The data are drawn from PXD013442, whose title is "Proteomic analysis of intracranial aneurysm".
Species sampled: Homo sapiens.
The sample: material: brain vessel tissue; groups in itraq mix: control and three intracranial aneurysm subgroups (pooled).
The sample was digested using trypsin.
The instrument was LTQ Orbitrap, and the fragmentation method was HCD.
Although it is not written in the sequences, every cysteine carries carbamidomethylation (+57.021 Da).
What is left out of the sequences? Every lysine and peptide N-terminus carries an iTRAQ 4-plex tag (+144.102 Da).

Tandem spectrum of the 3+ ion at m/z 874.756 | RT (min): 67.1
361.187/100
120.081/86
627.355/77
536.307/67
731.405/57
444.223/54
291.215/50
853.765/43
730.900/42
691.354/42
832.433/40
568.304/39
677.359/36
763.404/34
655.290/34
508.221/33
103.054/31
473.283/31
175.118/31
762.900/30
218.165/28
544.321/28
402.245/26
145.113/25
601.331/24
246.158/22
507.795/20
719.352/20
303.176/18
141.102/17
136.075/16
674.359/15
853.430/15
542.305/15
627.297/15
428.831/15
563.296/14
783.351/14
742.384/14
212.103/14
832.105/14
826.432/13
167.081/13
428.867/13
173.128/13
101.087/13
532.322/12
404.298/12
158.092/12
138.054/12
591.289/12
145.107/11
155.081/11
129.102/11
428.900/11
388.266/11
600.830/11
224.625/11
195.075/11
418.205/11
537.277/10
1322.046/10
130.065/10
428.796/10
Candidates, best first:
  TDM(+15.99)FQTVDLFEGKDM(+15.99)AAVQR	99%
Modified residues: oxidation on M3 and oxidation on M15 | Molecular formula: C107[13C]6H180N28[15N]2O37S2 | Theoretical neutral mass: 2621.2709 Da | Backbone bonds with an ion: 13 of 19 | Taxon: Homo sapiens
Peak assignments: immonium F (120.081) | y1-NH3 (158.092) | y1 (175.118) | a1 (218.165) | b1 (246.158) | y2 (303.176) | b2 (361.187) | y3 (402.245) | b3-CH4SO (444.223) | y4 (473.283) | b3 (508.221) | y9-CH4SO++ (536.307) | y5 (544.321) | y9++ (568.304) | b4-CH4SO (591.289) | a4 (627.297) | y6-CH4SO (627.355) | b4 (655.290) | y6 (691.354) | b5-CH4SO (719.352) | y12-CH4SO++ (730.900) | y12-CH4SO++ iso1 (731.405) | y7-CH4SO (742.384) | y12++ (762.900) | y12++ iso1 (763.404) | b5 (783.351) | p-CH4SO+++ (853.430) | p-CH4SO+++ iso1 (853.765)